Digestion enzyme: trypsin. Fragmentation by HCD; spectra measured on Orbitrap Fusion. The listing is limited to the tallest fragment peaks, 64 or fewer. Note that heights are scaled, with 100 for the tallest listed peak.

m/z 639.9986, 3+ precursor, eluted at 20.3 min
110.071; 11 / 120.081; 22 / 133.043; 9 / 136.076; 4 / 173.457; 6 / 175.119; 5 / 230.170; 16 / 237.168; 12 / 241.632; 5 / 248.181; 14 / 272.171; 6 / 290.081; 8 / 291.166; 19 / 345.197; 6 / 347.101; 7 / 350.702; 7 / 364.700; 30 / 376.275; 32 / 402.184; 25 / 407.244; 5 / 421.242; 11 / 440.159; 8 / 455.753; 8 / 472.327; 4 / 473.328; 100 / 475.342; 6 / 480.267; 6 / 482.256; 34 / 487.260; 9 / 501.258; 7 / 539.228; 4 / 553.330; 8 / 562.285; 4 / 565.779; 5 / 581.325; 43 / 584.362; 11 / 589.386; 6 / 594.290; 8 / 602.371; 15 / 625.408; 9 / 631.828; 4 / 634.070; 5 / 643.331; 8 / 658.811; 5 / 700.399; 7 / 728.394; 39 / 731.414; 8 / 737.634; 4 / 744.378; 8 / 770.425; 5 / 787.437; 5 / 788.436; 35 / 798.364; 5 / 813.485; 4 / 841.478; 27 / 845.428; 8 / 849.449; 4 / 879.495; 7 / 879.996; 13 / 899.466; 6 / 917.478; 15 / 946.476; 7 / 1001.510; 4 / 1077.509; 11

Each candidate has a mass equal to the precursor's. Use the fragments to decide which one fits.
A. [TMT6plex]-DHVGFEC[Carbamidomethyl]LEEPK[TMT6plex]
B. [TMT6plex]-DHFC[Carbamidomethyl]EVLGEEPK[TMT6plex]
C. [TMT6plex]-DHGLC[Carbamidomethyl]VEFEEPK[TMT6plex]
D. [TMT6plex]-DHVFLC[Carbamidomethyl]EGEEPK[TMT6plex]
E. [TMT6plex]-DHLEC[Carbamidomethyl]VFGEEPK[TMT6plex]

Best fit: D
Matched b and y ion counts: 12 for A, 12 for B, 10 for C, 22 for D and 12 for E.

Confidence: secure, 99%
What each peak is: immonium H (110.071), immonium F (120.081), immonium C(cam) (133.043), cleaved tag (230.170), y2++ (237.168), b2++ (241.632), internal-C[Carbamidomethyl]E (290.081), b3++ (291.166), b1 (345.197), internal-C[Carbamidomethyl]EG (347.101), b4++ (364.700), y1 (376.275), b5++ (421.242), y2 (473.328), b2 (482.256), b6++ (501.258), a3 (553.330), b7++ (565.779), b3 (581.325), y3-H2O (584.362), b8++ (594.290), y3 (602.371), b9++ (658.811), a4 (700.399), b4 (728.394), y4 (731.414), y5-H2O (770.425), y5 (788.436), a5 (813.485), b5 (841.478), y6-H2O (899.466), y6 (917.478), b6 (1001.510), y7 (1077.509)